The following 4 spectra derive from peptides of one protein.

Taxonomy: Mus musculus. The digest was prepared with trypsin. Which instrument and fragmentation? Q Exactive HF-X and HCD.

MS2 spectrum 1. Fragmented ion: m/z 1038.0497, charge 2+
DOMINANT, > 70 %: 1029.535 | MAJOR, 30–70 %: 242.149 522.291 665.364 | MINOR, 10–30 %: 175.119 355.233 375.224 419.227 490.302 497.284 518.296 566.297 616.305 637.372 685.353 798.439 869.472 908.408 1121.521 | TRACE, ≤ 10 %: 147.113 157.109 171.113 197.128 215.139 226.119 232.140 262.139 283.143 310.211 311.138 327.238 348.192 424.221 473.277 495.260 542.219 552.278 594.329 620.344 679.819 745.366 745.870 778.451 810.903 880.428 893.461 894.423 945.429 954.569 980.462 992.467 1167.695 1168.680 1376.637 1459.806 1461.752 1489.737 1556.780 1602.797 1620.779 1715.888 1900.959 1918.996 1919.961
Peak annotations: 157.109: y1-H2O, 175.119: y1, 232.140: y2, 355.233: internal LLQ, 473.277: y4, 616.305: b6, 679.819: b13-H2O^2+, 745.366: b14^2+, 745.870: b14^2+ isotope, 908.408: b8, 954.569: y9, 1029.535: p-NH3^2+, 1121.521: b10, 1167.695: y11, 1376.637: b13, 1459.806: y13, 1489.737: b14, 1602.797: b15, 1715.888: b16, 1900.959: b18, 1918.996: y18
Possible sequences: {"RGVSSEYEVNPSALLLQGR": 0.99}

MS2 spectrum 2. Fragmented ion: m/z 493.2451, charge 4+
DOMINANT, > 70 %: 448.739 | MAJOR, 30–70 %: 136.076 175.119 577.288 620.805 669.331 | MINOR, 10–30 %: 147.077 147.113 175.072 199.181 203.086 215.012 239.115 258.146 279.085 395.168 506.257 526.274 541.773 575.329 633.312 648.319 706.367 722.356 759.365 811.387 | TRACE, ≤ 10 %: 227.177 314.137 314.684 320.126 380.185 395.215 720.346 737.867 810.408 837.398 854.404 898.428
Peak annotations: 175.119: y1, 239.115: internal HT, 258.146: b2, 448.739: y8^2+, 506.257: y9^2+, 526.274: y4-NH3, 541.773: y10^2+, 577.288: y11^2+, 620.805: y12^2+, 633.312: b5, 669.331: y13^2+, 737.867: y14^2+, 898.428: b17^2+
Possible sequences: {"KEHTHPSAADGPQAPRDR": 0.99}

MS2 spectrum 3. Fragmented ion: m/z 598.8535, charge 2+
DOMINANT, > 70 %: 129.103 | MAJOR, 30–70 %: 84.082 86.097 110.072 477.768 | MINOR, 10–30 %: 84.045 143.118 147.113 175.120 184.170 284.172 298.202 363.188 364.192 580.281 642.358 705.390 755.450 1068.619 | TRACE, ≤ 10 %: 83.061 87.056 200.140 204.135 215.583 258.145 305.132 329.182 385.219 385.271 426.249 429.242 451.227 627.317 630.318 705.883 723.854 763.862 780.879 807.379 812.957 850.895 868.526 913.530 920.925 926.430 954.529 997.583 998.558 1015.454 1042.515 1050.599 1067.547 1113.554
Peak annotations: 84.045: immonium E-H2O, 84.082: immonium K-NH3, 86.097: immonium L/I, 110.072: immonium H, 129.103: y1-H2O, 147.113: y1, 200.140: b2, 258.145: internal IGS, 284.172: y2, 329.182: b3, 385.219: y3, 426.249: y8-NH3^2+, 642.358: y6, 755.450: y7, 868.526: y8, 913.530: b9, 1050.599: b10, 1068.619: y10
Possible sequences: {"KAELIGSLTHK": 0.99}

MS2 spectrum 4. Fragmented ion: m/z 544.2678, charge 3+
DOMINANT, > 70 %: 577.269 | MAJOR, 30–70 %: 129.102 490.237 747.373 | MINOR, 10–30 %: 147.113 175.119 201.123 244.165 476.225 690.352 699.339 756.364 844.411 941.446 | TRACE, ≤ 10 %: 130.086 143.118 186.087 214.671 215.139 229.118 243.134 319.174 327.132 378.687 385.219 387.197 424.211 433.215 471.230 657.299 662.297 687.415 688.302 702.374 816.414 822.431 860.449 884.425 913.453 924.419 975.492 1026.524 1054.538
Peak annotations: 175.119: y1, 186.087: internal GQ, 201.123: a2, 229.118: b2, 319.174: y3, 378.687: b7^2+, 385.219: b3, 433.215: y4, 471.230: b9^2+, 490.237: y5, 577.269: y6, 690.352: y7, 699.339: b6, 747.373: y8, 756.364: b7, 884.425: b8, 913.453: a9, 924.419: b9-NH3, 941.446: b9, 1054.538: b10
Possible sequences: {"VEREGQGQGLSGNSGR": 0.99}

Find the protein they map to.
Protein Shroom3 (Shroom3, Q9QXN0).